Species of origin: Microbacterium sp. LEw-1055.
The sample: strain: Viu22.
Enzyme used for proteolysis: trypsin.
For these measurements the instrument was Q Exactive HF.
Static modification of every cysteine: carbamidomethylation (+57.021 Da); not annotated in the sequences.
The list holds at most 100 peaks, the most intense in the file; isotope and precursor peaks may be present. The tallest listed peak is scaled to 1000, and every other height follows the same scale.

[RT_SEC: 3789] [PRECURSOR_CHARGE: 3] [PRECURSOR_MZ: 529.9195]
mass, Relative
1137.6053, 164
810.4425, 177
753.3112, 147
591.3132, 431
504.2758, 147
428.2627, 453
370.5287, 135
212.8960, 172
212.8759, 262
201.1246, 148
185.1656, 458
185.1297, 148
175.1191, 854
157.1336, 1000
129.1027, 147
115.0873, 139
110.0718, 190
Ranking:
#1 AAGHTAEDMLSTLDR (confidence 0.90)
Modified residues: none
Formula: C64H106N20O25S
Mass error: +0.5 ppm
Matched intensity: 37%
Backbone bonds with an ion: 4 of 14
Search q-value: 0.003
Order not fixed by the main ion series: A1-D8, M9-L10, T12-D14
Identified fragments:
110.07 → imm. H
115.09 → a2
175.12 → y1
504.28 → y4
591.31 → y5
753.31 → b8